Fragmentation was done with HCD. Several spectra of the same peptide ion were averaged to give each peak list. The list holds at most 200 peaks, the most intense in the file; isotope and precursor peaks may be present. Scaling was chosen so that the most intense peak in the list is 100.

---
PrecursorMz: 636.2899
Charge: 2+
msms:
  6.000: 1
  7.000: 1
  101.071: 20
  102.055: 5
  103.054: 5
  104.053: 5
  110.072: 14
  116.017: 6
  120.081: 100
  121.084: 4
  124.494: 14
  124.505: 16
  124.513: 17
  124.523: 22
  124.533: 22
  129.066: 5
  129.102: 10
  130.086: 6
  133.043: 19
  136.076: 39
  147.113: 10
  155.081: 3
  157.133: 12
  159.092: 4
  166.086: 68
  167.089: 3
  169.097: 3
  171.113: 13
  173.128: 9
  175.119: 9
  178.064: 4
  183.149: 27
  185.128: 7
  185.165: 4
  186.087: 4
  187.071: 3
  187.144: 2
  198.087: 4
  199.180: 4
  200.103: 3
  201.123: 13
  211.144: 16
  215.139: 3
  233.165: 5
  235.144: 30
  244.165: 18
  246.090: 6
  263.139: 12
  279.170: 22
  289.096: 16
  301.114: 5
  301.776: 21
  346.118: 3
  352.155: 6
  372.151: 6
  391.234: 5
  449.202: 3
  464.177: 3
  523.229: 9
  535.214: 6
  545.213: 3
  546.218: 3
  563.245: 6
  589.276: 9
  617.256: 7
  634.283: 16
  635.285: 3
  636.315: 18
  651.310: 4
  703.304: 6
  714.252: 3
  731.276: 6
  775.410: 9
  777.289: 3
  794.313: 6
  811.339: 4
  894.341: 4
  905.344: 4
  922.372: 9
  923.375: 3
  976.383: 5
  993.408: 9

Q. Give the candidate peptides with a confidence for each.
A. {"VYGENAC(cam)QALF": "99%"}

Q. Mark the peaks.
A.
101.071 immonium Q
102.055 immonium E
120.081 immonium F
121.084 immonium F iso1
133.043 immonium C(cam)
136.076 immonium Y
157.133 int(AL-CO)
166.086 y1
167.089 y1 iso1
185.128 int(AL)
186.087 int(NA)
187.071 int(GE)
200.103 int(QA)
235.144 a2
263.139 b2
279.170 y2
289.096 int(C(cam)Q)
301.114 int(GEN)
346.118 int(NAC(cam))
372.151 int(GENA)
449.202 b4
464.177 int(YGEN)
563.245 b5
617.256 b6-NH3
634.283 b6
635.285 b6 iso1
777.289 b7-NH3
794.313 b7
905.344 b8-NH3
922.372 b8
923.375 b8 iso1
976.383 b9-NH3
993.408 b9

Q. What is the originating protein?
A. Uncharacterized tRNA/rRNA methyltransferase YfiF (yfiF, P0AGJ5), residues 110 to 120.

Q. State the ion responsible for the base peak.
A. You are looking at immonium F at m/z 120.081, which corresponds to the immonium ion of phenylalanine.

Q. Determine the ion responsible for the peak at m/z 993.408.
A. The peak at m/z 993.408 is the ion b9, which here means the first 9 residues (VYGENACQA), charge 1+.

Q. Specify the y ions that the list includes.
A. y1 and y2.